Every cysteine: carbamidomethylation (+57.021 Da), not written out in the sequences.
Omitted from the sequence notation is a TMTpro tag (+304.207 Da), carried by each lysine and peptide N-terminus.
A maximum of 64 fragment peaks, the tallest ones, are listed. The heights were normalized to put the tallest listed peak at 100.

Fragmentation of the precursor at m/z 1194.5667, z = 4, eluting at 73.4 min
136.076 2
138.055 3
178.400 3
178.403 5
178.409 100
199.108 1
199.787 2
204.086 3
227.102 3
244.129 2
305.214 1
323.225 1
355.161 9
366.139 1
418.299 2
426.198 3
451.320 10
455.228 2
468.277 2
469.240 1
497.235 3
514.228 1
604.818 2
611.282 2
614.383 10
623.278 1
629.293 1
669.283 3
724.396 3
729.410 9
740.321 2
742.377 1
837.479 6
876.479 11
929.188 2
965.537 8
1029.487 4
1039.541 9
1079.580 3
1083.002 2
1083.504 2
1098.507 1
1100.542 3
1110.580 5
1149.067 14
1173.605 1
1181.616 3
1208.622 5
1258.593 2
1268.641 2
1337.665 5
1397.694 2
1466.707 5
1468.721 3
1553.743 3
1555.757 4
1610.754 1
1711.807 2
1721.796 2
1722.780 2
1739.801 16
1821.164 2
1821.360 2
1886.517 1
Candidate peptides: {"YQQLQNEEESGEPEQAAGDAPPPYSSISAESAAYFDYK": "high"}
Mods: only the fixed ones; Theoretical neutral mass: 4774.2332 Da; Mass error: +0.9 ppm; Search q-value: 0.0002; Protein: NEDD4 family-interacting protein 1 (NDFIP1, Q9BT67); Taxon: Homo sapiens; Precursor neutral mass: 4774.238 Da
Peak assignments:
y(1): 451.320
y(2): 614.383
y(3): 729.410
y(4): 876.479
y(5): 1039.541
y(6): 1110.580
y(7): 1181.616
y(8): 1268.641
y(9): 1397.694
y(10): 1468.721
y(11): 1555.757
y(17)++: 1100.542
y(18)++: 1149.067
b(1): 468.277
b(3): 724.396
b(4): 837.479
b(5): 965.537
b(6): 1079.580
b(7): 1208.622
b(8): 1337.665
b(9): 1466.707
b(10): 1553.743
b(11): 1610.754
b(12): 1739.801
b(12)-H2O: 1721.796
b(12)-NH3: 1722.780
a(12): 1711.807
internal EP-CO: 199.108
internal EP: 227.102
internal PEQ: 355.161
internal PEQA: 426.198
internal PPPY: 455.228
internal PEQAA: 497.235
internal PPPYSS: 629.293
imm Y: 136.076
tag ion: 305.214

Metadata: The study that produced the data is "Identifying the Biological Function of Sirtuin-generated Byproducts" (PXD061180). Sample species: Homo sapiens. Digestion: trypsin. Acquired on Orbitrap Fusion Lumos with HCD.